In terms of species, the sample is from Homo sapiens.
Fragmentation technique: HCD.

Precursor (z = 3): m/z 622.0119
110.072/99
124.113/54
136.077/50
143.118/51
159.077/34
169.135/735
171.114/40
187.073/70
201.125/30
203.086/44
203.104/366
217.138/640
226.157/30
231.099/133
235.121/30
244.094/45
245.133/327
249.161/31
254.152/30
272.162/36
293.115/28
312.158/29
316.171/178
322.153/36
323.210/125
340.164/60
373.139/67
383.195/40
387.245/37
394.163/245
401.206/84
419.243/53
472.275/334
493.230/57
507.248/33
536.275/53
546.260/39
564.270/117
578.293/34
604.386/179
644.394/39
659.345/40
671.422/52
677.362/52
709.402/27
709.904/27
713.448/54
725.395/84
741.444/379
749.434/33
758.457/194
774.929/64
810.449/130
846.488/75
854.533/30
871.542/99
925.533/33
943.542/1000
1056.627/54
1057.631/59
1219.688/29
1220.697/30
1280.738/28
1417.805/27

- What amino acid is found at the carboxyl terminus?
  S = serine.

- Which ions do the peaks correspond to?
  203.104 y2 +PS | 340.164 y3 +H | 749.434 y7 | 846.488 y8 +P | 943.542 y9 +P | 472.275 y9 2+ | 1056.627 y10 +I | 1219.688 y11 +Y | 725.395 y13 2+ +TE | 774.929 y14 2+ +V | 810.449 y15 2+ +A | 245.133 b2 +LM | 316.171 b3 +A | 322.153 y3-H2O | 925.533 y9-H2O | 217.138 a2 | 143.118 AV-CO internal | 171.114 AV internal | 201.125 VT internal | 203.086 MA internal | 226.157 PK internal | 231.099 TE internal | 235.121 HP internal | 254.152 AVT-H2O internal | 272.162 AVT internal | 293.115 EY internal | 323.210 PPK internal | 394.163 TEY internal | 401.206 AVTE internal | 419.243 PAIH internal | 493.230 VTEY internal | 507.248 TEYI internal | 604.386 PPKPAI internal | 644.394 PKPAIH internal | 110.072 Imm-H | 136.077 Imm-Y | 1057.631 y10 13C | 1220.697 y11 13C

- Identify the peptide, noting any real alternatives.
  LMAVTEYIPPKPAIHPS (secure)

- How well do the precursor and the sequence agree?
  The computed m/z is 622.0061; the error is therefore +9.3 ppm.

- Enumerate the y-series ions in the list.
  y2, y3, y7, y8, y9, y10, y11, y13, y14 and y15.

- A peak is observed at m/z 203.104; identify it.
  m/z 203.104 is y2: the last 2 residues (PS), charge 1+.

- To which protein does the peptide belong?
  Large ribosomal subunit protein uL10m (MRPL10, Q7Z7H8), residues 47 to 63.